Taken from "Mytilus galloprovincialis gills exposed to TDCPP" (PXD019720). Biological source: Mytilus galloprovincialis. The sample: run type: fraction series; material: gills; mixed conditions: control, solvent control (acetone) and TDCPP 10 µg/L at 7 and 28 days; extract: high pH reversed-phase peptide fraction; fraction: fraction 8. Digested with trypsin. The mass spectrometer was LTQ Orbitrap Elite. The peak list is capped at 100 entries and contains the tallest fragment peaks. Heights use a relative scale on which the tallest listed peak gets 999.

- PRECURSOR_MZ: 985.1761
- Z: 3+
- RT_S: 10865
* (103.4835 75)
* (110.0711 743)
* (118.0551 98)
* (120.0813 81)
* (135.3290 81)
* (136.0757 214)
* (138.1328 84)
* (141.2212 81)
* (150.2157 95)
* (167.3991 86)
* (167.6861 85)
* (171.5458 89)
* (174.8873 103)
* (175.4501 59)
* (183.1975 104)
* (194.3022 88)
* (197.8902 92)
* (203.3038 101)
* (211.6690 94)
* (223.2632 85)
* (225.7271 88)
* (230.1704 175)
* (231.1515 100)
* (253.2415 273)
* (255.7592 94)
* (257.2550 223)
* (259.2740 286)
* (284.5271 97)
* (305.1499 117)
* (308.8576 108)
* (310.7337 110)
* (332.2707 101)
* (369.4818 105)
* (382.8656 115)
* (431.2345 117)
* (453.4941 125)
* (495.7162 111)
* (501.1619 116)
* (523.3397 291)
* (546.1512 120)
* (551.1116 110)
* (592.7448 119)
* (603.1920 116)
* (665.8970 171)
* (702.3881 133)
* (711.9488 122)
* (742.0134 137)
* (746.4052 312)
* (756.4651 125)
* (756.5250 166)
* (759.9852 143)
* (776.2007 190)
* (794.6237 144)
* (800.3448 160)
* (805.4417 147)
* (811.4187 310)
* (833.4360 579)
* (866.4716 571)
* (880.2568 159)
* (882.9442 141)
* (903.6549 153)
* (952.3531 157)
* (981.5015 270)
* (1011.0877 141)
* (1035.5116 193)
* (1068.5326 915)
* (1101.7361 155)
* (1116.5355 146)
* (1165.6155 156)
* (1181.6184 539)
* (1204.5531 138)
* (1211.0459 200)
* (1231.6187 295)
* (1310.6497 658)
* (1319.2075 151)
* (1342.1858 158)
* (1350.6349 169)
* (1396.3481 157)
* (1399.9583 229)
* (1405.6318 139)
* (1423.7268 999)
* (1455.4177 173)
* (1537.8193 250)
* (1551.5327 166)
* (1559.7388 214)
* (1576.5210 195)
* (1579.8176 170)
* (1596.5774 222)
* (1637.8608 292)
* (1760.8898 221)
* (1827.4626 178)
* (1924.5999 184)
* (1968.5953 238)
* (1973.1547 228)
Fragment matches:
  866.4716 y7
  981.5015 y8 +D
  1068.5326 y9 +S
  1181.6184 y10 +L
  1310.6497 y11 +E
  1423.7268 y12 +L
  1637.8608 y14 +TL
  746.4052 b5
  833.4360 b6 +S
  1204.5531 y22-NH3 2+
  1035.5116 b18-H2O 2+
  805.4417 a6
  110.0711 imm(H)
  136.0757 imm(Y)
  230.1704 intact tag
Best hit: (+229.16)-LVSC(+57.02)GSHSGTTTLLELSDSLYSLQR [0.90]
PTMs: a TMT 6/10/11-plex tag on the N-terminus and carbamidomethylation on C4
Molecular formula: C123[13C]4H210N33[15N]O44S
Calculated mass: 2952.5065 Da
Bond coverage: 9 of 24